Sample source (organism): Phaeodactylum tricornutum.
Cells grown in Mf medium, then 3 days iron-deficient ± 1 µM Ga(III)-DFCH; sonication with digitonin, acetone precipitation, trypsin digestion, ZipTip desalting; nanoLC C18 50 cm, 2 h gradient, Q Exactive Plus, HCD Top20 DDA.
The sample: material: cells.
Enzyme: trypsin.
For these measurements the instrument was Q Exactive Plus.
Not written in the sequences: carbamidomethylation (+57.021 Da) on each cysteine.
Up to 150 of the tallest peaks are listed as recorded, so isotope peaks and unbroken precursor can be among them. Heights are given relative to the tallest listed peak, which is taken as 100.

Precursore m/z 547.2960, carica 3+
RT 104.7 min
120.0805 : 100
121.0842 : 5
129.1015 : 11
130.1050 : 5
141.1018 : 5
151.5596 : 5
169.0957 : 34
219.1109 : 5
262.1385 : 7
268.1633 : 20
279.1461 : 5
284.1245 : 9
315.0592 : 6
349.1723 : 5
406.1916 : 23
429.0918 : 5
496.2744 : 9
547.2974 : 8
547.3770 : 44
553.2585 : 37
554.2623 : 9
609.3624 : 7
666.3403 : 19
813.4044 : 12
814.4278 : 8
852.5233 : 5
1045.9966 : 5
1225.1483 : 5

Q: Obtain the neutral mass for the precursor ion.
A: Taking the proton mass 1.00728 off the m/z and then multiplying by 3 gives 1638.866 Da.

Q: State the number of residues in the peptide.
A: 15 residues in total.

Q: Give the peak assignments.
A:
120.0805 → Imm-F
121.0842 → Imm-F M+1
129.1015 → y1-H2O
141.1018 → int(PA-CO)
169.0957 → int(PA)
219.1109 → int(FA)
262.1385 → y2
268.1633 → int(PAV)
284.1245 → int(DPA)
349.1723 → y3
406.1916 → y4
496.2744 → b5
547.2974 → prec³⁺
553.2585 → y5
554.2623 → y5 M+1
609.3624 → b6
666.3403 → y6
813.4044 → y7

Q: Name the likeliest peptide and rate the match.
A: IDPAVLFAFLFGSDK
Reliability: confident